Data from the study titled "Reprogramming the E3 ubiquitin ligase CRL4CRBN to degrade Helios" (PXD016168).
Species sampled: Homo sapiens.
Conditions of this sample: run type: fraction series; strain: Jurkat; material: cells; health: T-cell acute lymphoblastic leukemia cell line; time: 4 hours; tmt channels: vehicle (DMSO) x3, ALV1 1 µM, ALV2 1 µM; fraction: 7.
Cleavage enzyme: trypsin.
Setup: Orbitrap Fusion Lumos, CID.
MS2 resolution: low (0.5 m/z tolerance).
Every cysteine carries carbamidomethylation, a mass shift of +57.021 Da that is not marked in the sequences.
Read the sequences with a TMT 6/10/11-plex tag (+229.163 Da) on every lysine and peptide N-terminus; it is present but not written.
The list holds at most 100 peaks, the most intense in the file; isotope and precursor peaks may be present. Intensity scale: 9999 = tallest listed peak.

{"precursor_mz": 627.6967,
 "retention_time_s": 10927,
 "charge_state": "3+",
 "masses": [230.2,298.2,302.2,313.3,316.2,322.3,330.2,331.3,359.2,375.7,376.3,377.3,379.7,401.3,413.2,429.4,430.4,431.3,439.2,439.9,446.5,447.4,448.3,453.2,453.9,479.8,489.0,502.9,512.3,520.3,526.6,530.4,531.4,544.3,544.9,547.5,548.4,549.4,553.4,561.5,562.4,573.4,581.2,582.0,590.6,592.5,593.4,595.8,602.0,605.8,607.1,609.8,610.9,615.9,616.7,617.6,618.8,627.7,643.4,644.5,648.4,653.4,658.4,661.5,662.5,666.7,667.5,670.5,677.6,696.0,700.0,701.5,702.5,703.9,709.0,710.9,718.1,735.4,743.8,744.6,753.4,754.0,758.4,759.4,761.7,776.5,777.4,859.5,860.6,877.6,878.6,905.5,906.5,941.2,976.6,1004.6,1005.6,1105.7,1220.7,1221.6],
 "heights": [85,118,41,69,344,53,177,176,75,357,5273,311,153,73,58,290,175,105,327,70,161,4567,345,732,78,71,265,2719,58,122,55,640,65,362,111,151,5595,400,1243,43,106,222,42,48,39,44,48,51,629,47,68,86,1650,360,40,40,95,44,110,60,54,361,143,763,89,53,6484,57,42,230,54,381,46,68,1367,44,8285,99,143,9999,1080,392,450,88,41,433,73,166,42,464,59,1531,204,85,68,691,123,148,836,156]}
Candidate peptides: {"ETLQGFVTDITAK": 0.99}
PTMs: only the fixed ones
Elemental formula: C79[13C]8H143N17[15N]2O26
Precursor mass error: +1.2 ppm
Bond coverage: 10 of 12
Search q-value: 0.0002
Protein match: Structure-specific endonuclease subunit EME1 (EME1, Q96AY2)
Position in protein: 341-353
Precursor neutral mass: 1880.068 Da
Labelled peaks: 376.3 y1, 377.3 y1 M+1, 429.4 y2-H2O, 439.2 y6²⁺, 447.4 y2, 448.3 y2 M+1, 453.2 b6²⁺, 489.0 y7²⁺, 502.9 b7²⁺, 530.4 y3-H2O, 531.4 y3-H2O M+1, 544.3 b8-H2O²⁺, 548.4 y3, 549.4 y3 M+1, 553.4 b8²⁺ or y8-H2O²⁺, 573.4 b3, 602.0 b9-H2O²⁺, 610.9 b9²⁺, 661.5 y4, 662.5 y4 M+1, 667.5 b10²⁺, 701.5 b4, 702.5 b4 M+1, 709.0 b11-H2O²⁺, 718.1 b11²⁺, 744.6 b12-H2O²⁺, 758.4 b5, 759.4 b5 M+1, 776.5 y5, 777.4 y5 M+1, 877.6 y6, 878.6 y6 M+1, 905.5 b6, 906.5 b6 M+1, 1004.6 b7, 1005.6 b7 M+1, 1220.7 b9, 1221.6 b9 M+1